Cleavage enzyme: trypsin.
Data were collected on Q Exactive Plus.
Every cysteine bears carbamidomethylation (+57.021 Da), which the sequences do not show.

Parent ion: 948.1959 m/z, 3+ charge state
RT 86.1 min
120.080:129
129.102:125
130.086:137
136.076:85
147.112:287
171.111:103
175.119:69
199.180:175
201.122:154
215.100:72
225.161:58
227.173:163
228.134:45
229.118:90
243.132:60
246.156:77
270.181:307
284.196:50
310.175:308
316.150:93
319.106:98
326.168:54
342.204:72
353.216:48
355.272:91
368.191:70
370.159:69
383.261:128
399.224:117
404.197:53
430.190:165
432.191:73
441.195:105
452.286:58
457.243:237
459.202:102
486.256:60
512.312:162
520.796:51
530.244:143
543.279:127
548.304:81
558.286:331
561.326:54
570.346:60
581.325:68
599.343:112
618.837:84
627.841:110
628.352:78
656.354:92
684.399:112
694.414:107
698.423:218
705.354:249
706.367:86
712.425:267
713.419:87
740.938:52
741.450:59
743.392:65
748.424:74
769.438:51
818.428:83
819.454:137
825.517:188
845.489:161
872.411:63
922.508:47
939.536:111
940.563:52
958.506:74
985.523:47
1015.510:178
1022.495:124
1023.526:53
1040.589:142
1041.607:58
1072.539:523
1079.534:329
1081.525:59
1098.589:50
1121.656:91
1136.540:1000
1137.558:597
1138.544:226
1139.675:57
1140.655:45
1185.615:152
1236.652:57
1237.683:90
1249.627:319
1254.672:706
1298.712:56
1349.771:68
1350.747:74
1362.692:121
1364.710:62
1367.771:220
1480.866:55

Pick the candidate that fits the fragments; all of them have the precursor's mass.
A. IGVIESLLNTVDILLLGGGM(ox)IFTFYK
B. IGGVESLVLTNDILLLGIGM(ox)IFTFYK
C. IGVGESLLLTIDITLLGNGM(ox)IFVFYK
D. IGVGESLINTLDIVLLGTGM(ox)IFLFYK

Option A. How many b and y ions match? 23 for A, 10 for B, 8 for C and 8 for D.

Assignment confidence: 99%
Assigned peaks: 147.112 y1, 310.175 y2, 457.243 y3, 558.286 y4, 705.354 y5, 1022.495 y8, 1079.534 y9, 1136.540 y10, 1249.627 y11, 1362.692 y12, 171.111 b2, 270.181 b3, 383.261 b4, 512.312 b5, 599.343 b6, 712.425 b7, 825.517 b8, 939.536 b9, 1040.589 b10, 1139.675 b11, 1254.672 b12, 1367.771 b13, 1480.866 b14, 129.102 y1-18, 130.086 y1-17, 1072.539 y10-64, 1298.712 y12-64, 581.325 b6-18, 694.414 b7-18, 922.508 b9-17, 1121.656 b11-18, 1237.683 b12-17, 1349.771 b13-18, 1350.747 b13-17, 199.180 int. LL-28, 201.122 int. SL, 215.100 int. VD, 227.173 int. LL, 228.134 int. LN, 229.118 int. DI, 243.132 int. IE, 284.196 int. LLG, 316.150 int. TVD, 319.106 int. GGGM(ox), 399.224 int. GVIE, 430.190 int. NTVD, 120.080 imm(F), 136.076 imm(Y)